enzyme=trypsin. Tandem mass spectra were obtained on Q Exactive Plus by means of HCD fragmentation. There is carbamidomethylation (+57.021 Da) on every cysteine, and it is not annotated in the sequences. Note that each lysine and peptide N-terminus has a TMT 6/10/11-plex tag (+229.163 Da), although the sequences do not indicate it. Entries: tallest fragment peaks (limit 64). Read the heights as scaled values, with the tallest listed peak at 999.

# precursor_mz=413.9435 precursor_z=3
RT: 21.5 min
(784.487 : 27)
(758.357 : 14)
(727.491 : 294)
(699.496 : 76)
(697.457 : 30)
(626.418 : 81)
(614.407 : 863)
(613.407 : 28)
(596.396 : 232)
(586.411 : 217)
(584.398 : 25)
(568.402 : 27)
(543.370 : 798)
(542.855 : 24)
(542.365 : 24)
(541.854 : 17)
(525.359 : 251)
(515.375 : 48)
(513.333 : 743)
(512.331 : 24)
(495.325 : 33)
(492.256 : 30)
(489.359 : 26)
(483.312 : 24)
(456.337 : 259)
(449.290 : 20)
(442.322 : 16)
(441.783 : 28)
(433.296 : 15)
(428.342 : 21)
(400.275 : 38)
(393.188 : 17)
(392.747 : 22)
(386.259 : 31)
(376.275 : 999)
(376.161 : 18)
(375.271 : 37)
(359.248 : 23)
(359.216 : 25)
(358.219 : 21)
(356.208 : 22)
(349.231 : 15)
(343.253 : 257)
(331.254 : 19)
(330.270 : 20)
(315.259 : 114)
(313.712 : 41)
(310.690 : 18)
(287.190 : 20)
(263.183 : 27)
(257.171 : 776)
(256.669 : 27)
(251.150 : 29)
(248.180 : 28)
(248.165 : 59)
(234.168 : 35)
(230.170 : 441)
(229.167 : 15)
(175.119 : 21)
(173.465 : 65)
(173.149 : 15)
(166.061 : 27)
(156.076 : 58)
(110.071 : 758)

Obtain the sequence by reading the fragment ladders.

The precursor ion (m/z 413.9435, charge 3+) has a neutral mass of 1238.809 Da.

y ladder as read from the C-terminus, with water plus a proton (19.018) as the base:
y1 376.275: +357.257 = K(+229.16)
y2 513.333: +137.058 = H
y3 626.418: +113.085 = L/I
y4 697.457: +71.039 = A
y5 784.487: +87.030 = S
Remaining mass between the last y ion and MH+: 455.33 = a gap consistent with L/I + L/I, after taking off the terminal +229.16

b fragments, read from the N-terminus, starting with one proton (1.007):
b1 343.253: +342.246 = L/I with the terminal +229.16
b2 456.337: +113.084 = L/I
b3 543.370: +87.033 = S
b4 614.407: +71.037 = A
b5 727.491: +113.084 = L/I
Between the last b ion and the whole peptide (MH+ - H2O): 494.31 = perhaps H + K(+229.16) (order unknown)

We match the spectrum to ILSALHK, calculated mass 1238.812 Da. Caveat: nothing in these steps tells L from I.

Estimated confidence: 90%
Close rivals: LLSALHK (confidence 10%)
Fragment matches (best match): immonium H at 110.071, cleaved tag at 230.170, internal LH at 251.150, y2++ at 257.171, y3++ at 313.712, a1+ at 315.259, b1+ at 343.253, y4++ at 349.231, y1-NH3+ at 359.248, y1+ at 376.275, y5++ at 392.747, a2+ at 428.342, y6++ at 449.290, b2+ at 456.337, y2-H2O+ at 495.325, y2+ at 513.333, a3+ at 515.375, b3-H2O+ at 525.359, b3+ at 543.370, a4+ at 586.411, b4-H2O+ at 596.396, b4+ at 614.407, y3+ at 626.418, y4+ at 697.457, a5+ at 699.496, b5+ at 727.491, y5+ at 784.487